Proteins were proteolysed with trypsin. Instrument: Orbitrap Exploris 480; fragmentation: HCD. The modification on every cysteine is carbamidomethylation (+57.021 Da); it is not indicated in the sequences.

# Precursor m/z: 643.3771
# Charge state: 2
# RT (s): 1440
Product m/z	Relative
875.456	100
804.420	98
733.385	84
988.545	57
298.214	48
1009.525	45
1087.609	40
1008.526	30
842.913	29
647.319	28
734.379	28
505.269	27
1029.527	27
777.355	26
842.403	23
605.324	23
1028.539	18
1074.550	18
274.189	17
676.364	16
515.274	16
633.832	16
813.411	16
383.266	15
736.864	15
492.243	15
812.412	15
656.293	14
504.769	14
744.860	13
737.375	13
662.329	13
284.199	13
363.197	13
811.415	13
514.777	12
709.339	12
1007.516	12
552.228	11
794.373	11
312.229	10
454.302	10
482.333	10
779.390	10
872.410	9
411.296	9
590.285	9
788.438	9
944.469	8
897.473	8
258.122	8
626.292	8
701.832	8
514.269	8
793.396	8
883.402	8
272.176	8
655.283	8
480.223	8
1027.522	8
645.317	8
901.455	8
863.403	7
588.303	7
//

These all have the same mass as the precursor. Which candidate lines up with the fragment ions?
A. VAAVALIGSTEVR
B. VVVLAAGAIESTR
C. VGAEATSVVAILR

B: VVVLAAGAIESTR.

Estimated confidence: 99%
Peak assignments: 284.199 (internal VLA); 298.214 (b3); 312.229 (internal VVL); 363.197 (y3); 383.266 (internal VVLA); 411.296 (b4); 482.333 (b5); 492.243 (y4); 588.303 (y5-NH3); 605.324 (y5); 676.364 (y6); 733.385 (y7); 804.420 (y8); 875.456 (y9); 988.545 (y10); 1087.609 (y11)